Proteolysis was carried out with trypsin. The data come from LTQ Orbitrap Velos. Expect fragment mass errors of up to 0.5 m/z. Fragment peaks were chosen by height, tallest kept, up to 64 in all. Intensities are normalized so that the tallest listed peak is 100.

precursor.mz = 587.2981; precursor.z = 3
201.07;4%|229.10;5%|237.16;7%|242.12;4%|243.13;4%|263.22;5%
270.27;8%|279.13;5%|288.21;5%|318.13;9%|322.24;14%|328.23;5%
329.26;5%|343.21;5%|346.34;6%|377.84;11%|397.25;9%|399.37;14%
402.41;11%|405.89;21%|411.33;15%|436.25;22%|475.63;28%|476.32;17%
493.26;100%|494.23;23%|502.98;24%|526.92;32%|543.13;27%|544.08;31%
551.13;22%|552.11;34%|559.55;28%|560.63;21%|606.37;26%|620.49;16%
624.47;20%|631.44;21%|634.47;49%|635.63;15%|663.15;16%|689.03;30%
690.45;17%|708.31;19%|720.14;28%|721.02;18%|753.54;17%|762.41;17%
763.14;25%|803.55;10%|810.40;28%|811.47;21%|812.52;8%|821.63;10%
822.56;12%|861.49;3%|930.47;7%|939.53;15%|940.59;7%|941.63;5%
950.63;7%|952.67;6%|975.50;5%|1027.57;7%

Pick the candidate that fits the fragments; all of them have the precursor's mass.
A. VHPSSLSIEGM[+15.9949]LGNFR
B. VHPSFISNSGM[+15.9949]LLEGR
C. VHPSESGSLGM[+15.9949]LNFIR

Answer: A (VHPSSLSIEGM[+15.9949]LGNFR). The b and y ions that match come to 19 for A, 2 for B and 6 for C.

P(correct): 99%
Fragment ions: b2 at 237.16, y2 at 322.24, b8-H2O²⁺ at 402.41, y7²⁺ at 405.89, b8²⁺ at 411.33, y3 at 436.25, b9²⁺ at 475.63, y4 at 493.26, y4+i at 494.23, y9²⁺ at 526.92, y5 at 606.37, b12²⁺ at 634.47, b13²⁺ at 663.15, b7-H2O at 690.45, b7 at 708.31, b14²⁺ at 720.14, y14-H2O²⁺ or y6 at 753.54, y14²⁺ at 762.41, y7 at 810.40, y8 at 939.53, y8+i at 940.59, b9 at 950.63